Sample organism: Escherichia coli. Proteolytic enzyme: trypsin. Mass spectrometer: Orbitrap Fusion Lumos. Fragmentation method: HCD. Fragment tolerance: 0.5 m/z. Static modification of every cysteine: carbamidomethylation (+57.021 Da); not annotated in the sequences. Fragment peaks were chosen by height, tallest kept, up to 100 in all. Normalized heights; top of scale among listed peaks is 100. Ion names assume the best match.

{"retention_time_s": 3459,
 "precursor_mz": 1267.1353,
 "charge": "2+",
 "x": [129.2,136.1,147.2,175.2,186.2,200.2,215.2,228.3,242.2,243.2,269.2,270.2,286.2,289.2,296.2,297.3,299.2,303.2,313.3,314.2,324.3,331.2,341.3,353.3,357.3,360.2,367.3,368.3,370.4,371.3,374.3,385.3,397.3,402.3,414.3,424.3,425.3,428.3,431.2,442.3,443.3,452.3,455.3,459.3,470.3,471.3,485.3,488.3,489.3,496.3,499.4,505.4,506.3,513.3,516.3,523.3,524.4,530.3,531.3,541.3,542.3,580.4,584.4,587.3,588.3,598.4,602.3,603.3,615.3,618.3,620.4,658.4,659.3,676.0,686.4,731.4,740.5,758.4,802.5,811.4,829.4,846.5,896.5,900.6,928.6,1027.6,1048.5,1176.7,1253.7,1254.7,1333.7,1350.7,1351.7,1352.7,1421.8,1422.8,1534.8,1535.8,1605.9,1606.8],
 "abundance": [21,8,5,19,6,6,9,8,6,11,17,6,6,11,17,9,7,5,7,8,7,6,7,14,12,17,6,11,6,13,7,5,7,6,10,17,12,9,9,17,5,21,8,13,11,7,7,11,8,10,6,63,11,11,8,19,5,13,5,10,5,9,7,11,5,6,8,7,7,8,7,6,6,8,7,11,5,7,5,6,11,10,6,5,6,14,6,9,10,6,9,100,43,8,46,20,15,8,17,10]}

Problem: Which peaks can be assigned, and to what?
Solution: 175.2 y1 +R, 303.2 y2 +K, 374.3 y3 +A, 505.4 y4 +M, 620.4 y5 +D, 896.5 y7 +YI, 1027.6 y8 +M, 1253.7 y10 +PE, 1350.7 y11 +P, 1421.8 y12 +A, 1534.8 y13 +I, 1605.9 y14 +A, 243.2 b2 +EL, 314.2 b3 +A, 371.3 b4 +G, 470.3 b5 +V, 541.3 b6 +A, 598.4 b7 +G, 758.4 b8 +C, 829.4 b9 +A, 928.6 b10 +V, 357.3 y3-NH3, 488.3 y4-NH3, 602.3 y5-H2O, 1333.7 y11-NH3, 296.2 b3-H2O, 353.3 b4-H2O, 452.3 b5-H2O, 523.3 b6-H2O, 580.4 b7-H2O, 740.5 b8-H2O, 811.4 b9-H2O, 215.2 a2, 442.3 a5, 513.3 a6, 900.6 a10, 136.1 Y immonium, 506.3 y4 isotope, 1254.7 y10 isotope, 1351.7 y11 isotope, 1422.8 y12 isotope, 1535.8 y13 isotope, 1606.8 y14 isotope

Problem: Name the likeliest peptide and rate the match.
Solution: ELAGVAGCAVAIAPPEMYIDMAKR
Chance of being right: 99%
Other possibilities: -

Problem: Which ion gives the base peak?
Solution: That peak, m/z 1350.7, is y11: the last 11 residues (PPEMYIDMAKR), charge 1+.